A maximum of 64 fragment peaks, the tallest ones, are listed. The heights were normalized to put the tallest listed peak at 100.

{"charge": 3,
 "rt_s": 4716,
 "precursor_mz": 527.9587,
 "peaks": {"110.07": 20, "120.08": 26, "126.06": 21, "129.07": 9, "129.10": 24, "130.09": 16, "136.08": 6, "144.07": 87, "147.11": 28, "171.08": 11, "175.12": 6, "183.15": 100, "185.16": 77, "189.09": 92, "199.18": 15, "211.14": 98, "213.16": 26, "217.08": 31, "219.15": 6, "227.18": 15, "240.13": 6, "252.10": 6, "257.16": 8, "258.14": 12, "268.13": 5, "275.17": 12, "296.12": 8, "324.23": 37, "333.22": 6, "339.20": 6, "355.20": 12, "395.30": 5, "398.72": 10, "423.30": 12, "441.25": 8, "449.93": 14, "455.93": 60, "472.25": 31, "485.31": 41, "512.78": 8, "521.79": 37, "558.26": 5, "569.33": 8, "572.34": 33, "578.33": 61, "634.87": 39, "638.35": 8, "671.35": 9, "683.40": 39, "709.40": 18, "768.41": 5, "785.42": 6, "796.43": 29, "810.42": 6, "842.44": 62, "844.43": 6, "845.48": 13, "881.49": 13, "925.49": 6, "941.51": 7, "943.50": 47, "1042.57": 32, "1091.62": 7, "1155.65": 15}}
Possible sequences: {"DTPLIVFSHSPLQK": 0.99}
Modified residues: none
Formula: C73H116N18O21
Error: -1.2 ppm
Bonds covered: 11 of 13
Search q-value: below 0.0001
Measured neutral mass: 1580.854 Da
Fragment annotation: 110.07 (imm H), 120.08 (imm F), 129.10 (y1-H2O+), 130.09 (y1-NH3+), 147.11 (y1+), 183.15 (int. PL-CO), 185.16 (int. IV-CO), 189.09 (a2+), 199.18 (int. LI-CO), 211.14 (int. PL), 213.16 (int. IV), 217.08 (b2+), 227.18 (int. LI), 257.16 (y2-H2O+), 258.14 (y2-NH3+), 275.17 (y2+), 296.12 (b3-H2O+), 324.23 (int. PLI), 339.20 (int. PLQ), 355.20 (y6++), 398.72 (y7++), 423.30 (int. PLIV), 455.93 (y12+++), 472.25 (y8++), 485.31 (y4+), 512.78 (y9-H2O++), 521.79 (y9++), 569.33 (y10-H2O++), 572.34 (y5+), 578.33 (y10++), 634.87 (y11++), 683.40 (y12++), 709.40 (y6+), 796.43 (y7+), 925.49 (y8-H2O+), 943.50 (y8+), 1042.57 (y9+), 1155.65 (y10+)

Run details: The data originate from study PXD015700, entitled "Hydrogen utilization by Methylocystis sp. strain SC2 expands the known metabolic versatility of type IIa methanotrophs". The sample was taken from Methylocystis hydrogenophila. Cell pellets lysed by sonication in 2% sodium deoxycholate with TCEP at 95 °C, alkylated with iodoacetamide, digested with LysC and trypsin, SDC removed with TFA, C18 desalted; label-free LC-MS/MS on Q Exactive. Experimental condition: strain: SC2; material: cells. The peptides result from digestion with trypsin. Acquisition was done on Q Exactive.